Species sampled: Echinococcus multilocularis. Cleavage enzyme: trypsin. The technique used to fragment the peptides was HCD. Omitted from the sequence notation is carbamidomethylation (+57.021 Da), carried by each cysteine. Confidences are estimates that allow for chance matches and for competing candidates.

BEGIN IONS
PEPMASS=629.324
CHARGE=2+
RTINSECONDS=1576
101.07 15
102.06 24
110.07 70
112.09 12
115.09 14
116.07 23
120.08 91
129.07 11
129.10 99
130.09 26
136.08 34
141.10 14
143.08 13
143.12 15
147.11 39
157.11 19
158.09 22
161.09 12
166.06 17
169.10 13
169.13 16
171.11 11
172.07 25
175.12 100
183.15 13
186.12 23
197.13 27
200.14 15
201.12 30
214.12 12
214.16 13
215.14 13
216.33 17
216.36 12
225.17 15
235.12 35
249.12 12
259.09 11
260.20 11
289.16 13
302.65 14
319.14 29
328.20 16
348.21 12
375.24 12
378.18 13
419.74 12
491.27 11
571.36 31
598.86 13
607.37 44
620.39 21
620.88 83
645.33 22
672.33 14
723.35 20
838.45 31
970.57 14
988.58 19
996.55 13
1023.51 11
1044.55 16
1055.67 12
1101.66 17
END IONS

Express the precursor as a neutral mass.
Result 1256.633 Da; calc: (m/z − 1.00728) × 2.

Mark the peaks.
147.11 -> y1 +K, 378.18 -> y3 +AC, 491.27 -> y4 +I, 838.45 -> y7 +PLH, 419.74 -> y7^2+, 172.07 -> b2 +NG, 319.14 -> b3 +F, 129.10 -> y1-H2O, 130.09 -> y1-NH3, 110.07 -> imm H, 120.08 -> imm F

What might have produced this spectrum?
NGFTPLHIACK
P(correct): 99%